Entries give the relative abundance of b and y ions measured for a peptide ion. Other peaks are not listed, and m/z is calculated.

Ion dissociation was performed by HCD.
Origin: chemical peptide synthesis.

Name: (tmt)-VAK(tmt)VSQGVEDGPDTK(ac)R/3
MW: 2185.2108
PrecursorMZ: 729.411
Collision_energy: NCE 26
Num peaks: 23
175.119 7 y1
329.239 5 b1
345.224 1 y2
379.270 4 b3++
400.276 1 b2
428.805 7 b4++
446.272 22 y3
472.321 6 b5++
536.350 10 b6++
564.861 6 b7++
614.395 14 b8++
658.352 1 y5
678.916 14 b9++
715.373 53 y6
736.430 100 b10++
764.940 6 b11++
830.400 6 y7
870.980 22 b13++
921.504 2 b14++
929.497 5 y15++
959.443 5 y8
1006.557 3 b15++
1115.533 4 y10

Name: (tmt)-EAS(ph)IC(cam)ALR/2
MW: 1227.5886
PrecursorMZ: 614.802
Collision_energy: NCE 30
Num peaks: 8
175.119 100 y1
288.203 13 y2
359.213 24 b1
430.250 8 b2
519.271 27 y4
632.355 53 y5
870.390 9 y7
941.400 13 b6

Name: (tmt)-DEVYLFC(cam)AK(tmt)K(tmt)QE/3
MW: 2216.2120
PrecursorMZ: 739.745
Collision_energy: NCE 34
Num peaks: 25
148.060 4 y1
345.197 83 b1
474.240 100 b2
495.821 12 y4++
531.340 19 y5++
573.308 78 b3
611.355 24 y6++
633.377 38 y3
684.889 29 y7++
736.371 86 b4
741.431 27 y8++
792.928 16 b9++
822.963 31 y9++
849.456 51 b5
872.497 20 y10++
937.018 17 y11++
990.635 8 y4
996.524 16 b6
1061.672 11 y5
1156.555 7 b7
1221.703 14 y6
1227.592 3 b8
1368.771 9 y7
1481.855 5 y8
1644.918 3 y9

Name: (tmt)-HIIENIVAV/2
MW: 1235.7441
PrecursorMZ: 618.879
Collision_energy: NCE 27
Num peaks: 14
118.086 1 y1
189.123 8 y2
288.192 4 y3
361.724 2 b4++
418.745 87 b5++
475.287 100 b6++
480.313 2 b2
524.821 24 b7++
560.340 9 b8++
593.397 4 b3
722.440 3 b4
836.483 17 b5
949.567 17 b6
1048.635 7 b7

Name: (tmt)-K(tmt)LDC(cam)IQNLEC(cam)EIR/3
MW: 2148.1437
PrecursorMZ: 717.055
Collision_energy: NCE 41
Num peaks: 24
175.119 42 y1
288.203 39 y2
294.218 4 b1++
350.760 3 b2++
408.273 100 b3++
417.246 2 y3
488.289 57 b4++
544.831 22 b5++
577.276 24 y4
587.428 4 b1
608.860 40 b6++
665.881 43 b7++
706.319 15 y5
722.423 9 b8++
786.945 8 b9++
815.539 10 b3
819.403 15 y6
933.446 19 y7
975.570 3 b4
1061.504 15 y8
1174.589 8 y9
1334.619 14 y10
1449.646 3 y11
1562.730 3 y12

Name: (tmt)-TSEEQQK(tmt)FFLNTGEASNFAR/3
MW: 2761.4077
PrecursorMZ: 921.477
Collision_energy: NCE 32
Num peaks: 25
175.119 73 y1
246.156 9 y2
331.218 36 b1
418.250 18 b2
547.292 36 b3
594.299 9 y5
645.359 100 b7++
665.337 55 y6
676.335 36 b4
718.893 82 b8++
792.427 100 b9++
804.394 18 b5
848.969 73 b10++
851.401 36 y8
905.991 64 b11++
932.452 18 b6
952.448 36 y9
956.514 18 b12++
1044.047 18 y16++
1049.547 36 b14++
1066.491 36 y10
1179.575 27 y11
1216.606 18 y19++
1294.655 27 b19++
1326.644 18 y12

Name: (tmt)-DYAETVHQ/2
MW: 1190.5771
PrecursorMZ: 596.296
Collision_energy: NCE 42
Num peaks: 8
147.076 23 y1
284.135 43 y2
345.197 28 b1
508.260 28 b2
579.298 43 b3
708.340 100 b4
809.388 83 b5
908.456 12 b6

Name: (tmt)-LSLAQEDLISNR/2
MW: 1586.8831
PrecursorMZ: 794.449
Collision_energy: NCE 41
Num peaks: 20
175.119 45 y1
289.162 9 y2
343.254 48 b1
376.194 18 y3
430.286 57 b2
489.278 11 y4
543.370 44 b3
602.362 100 y5
614.407 46 b4
717.389 18 y6
742.466 22 b5
846.432 6 y7
871.509 9 b6
974.490 7 y8
986.536 68 b7
1045.527 15 y9
1099.620 13 b8
1158.611 7 y10
1212.704 2 b9
1245.643 21 y11

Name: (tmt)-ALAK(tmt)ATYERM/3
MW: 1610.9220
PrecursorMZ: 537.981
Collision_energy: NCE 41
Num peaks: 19
150.058 22 y1
301.207 69 b1
306.159 62 y2
414.291 38 b2
421.797 60 b4++
435.202 6 y3
457.315 55 b5++
485.328 23 b3
507.839 100 b6++
564.308 5 y7++
589.371 42 b7++
598.265 7 y4
599.826 11 y8++
653.892 57 b8++
656.368 19 y9++
699.313 8 y5
770.350 11 y6
1127.608 1 y7
1198.645 1 y8

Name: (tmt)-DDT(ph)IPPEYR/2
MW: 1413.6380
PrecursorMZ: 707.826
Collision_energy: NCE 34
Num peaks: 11
175.119 25 y1
338.182 91 y2
345.197 22 b1
460.224 44 b2
467.225 2 y3
564.278 7 y4
641.238 4 b3
661.330 100 y5
754.322 2 b4
774.414 31 y6
1077.470 3 b7

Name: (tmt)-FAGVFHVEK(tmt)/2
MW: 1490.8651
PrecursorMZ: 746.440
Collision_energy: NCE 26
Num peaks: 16
376.276 53 y1
377.239 36 b1
444.750 6 b6++
448.276 33 b2
505.318 61 y2
522.806 4 y7++
558.324 17 y8++
558.806 6 b8++
604.366 90 b4
741.446 49 y4
751.434 45 b5
888.514 100 y5
987.561 35 b7
1044.604 35 y7
1115.641 36 y8
1116.604 38 b8

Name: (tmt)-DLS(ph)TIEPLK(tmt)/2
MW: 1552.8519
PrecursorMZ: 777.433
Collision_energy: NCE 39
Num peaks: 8
345.197 81 b1
376.276 76 y1
458.281 26 b2
489.360 10 y2
586.413 100 y3
715.455 22 y4
828.539 9 y5
929.587 4 y6

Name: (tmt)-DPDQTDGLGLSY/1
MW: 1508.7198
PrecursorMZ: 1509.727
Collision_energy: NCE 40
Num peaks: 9
182.081 2 y1
269.113 2 y2
345.197 100 b1
442.250 4 b2
557.277 45 b3
685.335 5 b4
786.383 1 b5
901.410 7 b6
958.432 4 b7